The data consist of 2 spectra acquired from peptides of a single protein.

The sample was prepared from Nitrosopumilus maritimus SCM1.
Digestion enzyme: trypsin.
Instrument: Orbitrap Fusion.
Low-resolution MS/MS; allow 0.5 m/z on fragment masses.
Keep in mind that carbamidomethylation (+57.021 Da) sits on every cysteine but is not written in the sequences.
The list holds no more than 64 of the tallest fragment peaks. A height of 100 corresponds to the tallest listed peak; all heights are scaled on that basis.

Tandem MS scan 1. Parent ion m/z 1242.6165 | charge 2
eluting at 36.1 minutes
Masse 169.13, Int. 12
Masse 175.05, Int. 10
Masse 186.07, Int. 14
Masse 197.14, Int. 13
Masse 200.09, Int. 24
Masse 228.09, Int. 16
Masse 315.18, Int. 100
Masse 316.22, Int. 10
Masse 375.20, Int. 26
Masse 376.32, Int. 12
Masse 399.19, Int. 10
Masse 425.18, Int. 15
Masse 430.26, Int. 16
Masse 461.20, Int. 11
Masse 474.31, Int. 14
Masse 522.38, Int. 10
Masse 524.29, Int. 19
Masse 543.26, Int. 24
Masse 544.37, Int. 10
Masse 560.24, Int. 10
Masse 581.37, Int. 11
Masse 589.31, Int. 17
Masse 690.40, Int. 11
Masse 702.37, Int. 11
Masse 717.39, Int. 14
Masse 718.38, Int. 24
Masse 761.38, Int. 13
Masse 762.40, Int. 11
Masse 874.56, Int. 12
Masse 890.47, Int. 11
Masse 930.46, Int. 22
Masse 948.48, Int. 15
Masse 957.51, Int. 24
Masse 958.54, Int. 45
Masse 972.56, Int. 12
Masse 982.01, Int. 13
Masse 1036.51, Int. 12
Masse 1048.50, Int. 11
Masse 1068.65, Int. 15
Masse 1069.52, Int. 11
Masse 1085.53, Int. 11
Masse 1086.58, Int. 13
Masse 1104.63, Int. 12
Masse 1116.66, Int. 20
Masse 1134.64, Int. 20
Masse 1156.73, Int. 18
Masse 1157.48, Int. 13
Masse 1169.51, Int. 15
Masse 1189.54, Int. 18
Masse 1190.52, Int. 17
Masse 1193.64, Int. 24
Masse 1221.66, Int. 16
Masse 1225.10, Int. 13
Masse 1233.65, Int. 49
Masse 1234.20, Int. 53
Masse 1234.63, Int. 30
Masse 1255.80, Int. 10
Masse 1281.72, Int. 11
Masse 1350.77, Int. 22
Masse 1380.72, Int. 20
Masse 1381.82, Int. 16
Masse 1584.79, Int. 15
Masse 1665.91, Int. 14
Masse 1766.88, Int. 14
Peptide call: VPVIDGHTESVFVETSEDIDPAK - 99%
Marked peaks: 169.13 [a2] | 197.14 [b2] | 200.09 [y2-H2O] | 315.18 [y3] | 430.26 [y4] | 524.29 [b5] | 543.26 [y5] | 544.37 [y5 13C] | 581.37 [b6] | 690.40 [a7] | 718.38 [b7] | 930.46 [b9-H2O] | 948.48 [b9] | 957.51 [y9-H2O] | 1085.53 [b20++] | 1104.63 [y10] | 1116.66 [b11-H2O] | 1134.64 [b11] | 1169.51 [b22++] | 1233.65 [parent-H2O++] | 1281.72 [b12] | 1350.77 [y12] | 1380.72 [b13] | 1381.82 [b13 13C] | 1665.91 [y15] | 1766.88 [y16]

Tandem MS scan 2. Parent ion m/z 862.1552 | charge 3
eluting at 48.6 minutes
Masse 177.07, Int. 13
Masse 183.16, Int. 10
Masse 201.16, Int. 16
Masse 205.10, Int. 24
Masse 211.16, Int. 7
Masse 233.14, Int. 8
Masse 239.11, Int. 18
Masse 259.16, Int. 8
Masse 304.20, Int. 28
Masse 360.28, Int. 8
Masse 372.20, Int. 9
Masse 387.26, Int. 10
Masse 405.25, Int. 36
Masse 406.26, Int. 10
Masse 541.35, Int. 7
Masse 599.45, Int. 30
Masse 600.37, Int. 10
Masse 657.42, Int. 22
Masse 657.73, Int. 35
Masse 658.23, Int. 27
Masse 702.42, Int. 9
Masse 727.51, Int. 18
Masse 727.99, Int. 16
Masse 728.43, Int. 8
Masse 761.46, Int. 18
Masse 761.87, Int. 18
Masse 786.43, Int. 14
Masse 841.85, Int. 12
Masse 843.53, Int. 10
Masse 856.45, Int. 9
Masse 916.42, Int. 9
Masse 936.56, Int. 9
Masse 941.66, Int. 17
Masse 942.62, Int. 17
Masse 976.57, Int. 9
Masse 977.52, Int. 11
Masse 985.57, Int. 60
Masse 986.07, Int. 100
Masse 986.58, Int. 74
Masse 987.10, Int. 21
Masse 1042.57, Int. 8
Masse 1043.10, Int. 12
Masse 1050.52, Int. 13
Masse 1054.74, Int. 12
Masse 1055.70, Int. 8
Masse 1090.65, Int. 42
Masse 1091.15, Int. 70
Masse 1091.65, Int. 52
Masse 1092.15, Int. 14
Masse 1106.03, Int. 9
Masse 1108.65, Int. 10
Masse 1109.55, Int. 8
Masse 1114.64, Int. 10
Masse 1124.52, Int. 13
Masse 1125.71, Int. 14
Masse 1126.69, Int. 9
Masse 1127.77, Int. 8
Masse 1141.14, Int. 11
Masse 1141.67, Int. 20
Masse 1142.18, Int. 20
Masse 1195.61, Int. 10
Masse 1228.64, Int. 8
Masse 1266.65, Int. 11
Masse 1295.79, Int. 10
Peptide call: GFVTPLPNCTTTGLAITLKPLLEK - 99%
Marked peaks: 177.07 [a2] | 205.10 [b2] | 259.16 [y2-NH3] | 304.20 [b3] | 387.26 [b4-H2O] | 405.25 [b4] | 406.26 [b4 13C] | 599.45 [y5] | 600.37 [y5 13C] | 657.73 [y18+++] | 727.51 [y6] | 761.46 [y21+++] | 843.53 [y23+++] | 856.45 [parent-H2O+++] | 941.66 [y8] | 976.57 [y18-H2O++] | 985.57 [y18++] | 986.58 [b9] | 1054.74 [y9] | 1055.70 [y9 13C] | 1090.65 [y20++] | 1125.71 [y10] | 1126.69 [y10 13C] | 1141.14 [y21++] | 1295.79 [y12]

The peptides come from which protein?
aspartate-semialdehyde dehydrogenase (Nmar_1586, A9A604).

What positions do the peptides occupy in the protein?
GFVTPLPNCTTTGLAITLKPLLEK (148-171), VPVIDGHTESVFVETSEDIDPAK (243-265).

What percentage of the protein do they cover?
47/358 residues (13%).